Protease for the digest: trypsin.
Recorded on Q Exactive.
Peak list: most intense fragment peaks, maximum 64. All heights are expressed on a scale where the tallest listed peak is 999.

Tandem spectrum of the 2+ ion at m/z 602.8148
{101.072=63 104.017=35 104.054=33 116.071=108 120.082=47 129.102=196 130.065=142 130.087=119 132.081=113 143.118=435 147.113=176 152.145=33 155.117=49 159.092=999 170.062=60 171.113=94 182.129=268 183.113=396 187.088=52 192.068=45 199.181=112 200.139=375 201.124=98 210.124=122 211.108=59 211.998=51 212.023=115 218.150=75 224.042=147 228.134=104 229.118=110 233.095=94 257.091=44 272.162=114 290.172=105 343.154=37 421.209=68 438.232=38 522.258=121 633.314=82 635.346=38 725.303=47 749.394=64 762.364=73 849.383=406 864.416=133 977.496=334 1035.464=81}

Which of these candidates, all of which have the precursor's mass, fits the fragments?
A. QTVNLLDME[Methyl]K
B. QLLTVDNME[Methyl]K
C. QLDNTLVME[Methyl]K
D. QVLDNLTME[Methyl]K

D; QVLDNLTME[Methyl]K. Matched fragment ions of the b and y series: 3 for A, 3 for B, 3 for C and 9 for D.

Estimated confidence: 90%
What each peak is: 147.113 (y(1) +K), 290.172 (y(2) +E[Methyl]), 421.209 (y(3) +M), 522.258 (y(4) +T), 635.346 (y(5) +L), 749.394 (y(6) +N), 864.416 (y(7) +D), 977.496 (y(8) +L), 228.134 (b(2) +QV), 129.102 (y(1)-H2O), 130.087 (y(1)-NH3), 272.162 (y(2)-H2O), 210.124 (b(2)-H2O), 211.108 (b(2)-NH3), 438.232 (b(4)-H2O), 101.072 (a(1)), 200.139 (a(2)), 104.054 (immonium M)